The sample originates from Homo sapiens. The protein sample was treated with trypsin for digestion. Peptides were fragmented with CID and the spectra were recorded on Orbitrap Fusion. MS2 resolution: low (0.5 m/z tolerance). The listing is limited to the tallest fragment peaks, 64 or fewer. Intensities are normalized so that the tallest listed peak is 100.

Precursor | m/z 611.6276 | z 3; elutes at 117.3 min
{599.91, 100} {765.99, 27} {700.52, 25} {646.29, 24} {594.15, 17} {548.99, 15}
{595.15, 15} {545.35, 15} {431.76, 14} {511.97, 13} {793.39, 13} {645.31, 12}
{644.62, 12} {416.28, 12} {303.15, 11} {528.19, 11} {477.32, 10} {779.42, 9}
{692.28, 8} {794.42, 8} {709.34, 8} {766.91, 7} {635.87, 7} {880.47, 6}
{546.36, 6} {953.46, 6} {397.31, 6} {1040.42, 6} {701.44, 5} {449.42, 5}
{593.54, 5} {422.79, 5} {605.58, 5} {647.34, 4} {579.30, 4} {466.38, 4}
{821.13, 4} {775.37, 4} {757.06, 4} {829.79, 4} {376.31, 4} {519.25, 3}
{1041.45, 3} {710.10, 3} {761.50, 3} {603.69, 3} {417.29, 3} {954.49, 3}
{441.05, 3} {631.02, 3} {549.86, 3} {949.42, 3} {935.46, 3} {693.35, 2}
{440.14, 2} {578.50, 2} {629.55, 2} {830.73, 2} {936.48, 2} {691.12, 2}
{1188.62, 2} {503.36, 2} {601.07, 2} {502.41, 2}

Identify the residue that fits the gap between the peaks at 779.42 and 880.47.
gap=101.05; residue=threonine (T); residue mass=101.05

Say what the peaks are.
303.15  y2 +QR
545.35  y4 +EL
646.29  y5 +T
793.39  y6 +F
397.31  y6++
953.46  y7 +C(cam)
477.32  y7++
692.28  b4
779.42  b5 +S
880.47  b6 +T
1040.42  b7 +C(cam)
594.15  b8++ +F
765.99  b11++ +TEL
935.46  y7-H2O
431.76  b6-H2O++
511.97  b7-H2O++
416.28  y3 or b2
644.62  b9++ or y10++
700.52  b10-H2O++ or y11-H2O++
546.36  y4 13C
647.34  y5 13C
693.35  b4 13C
794.42  y6 13C
954.49  y7 13C
1041.45  b7 13C

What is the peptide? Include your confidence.
(tmt)-EGEFSTC(cam)FTELQR (high)

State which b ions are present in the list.
b4, b5, b6, b7, b8 and b11.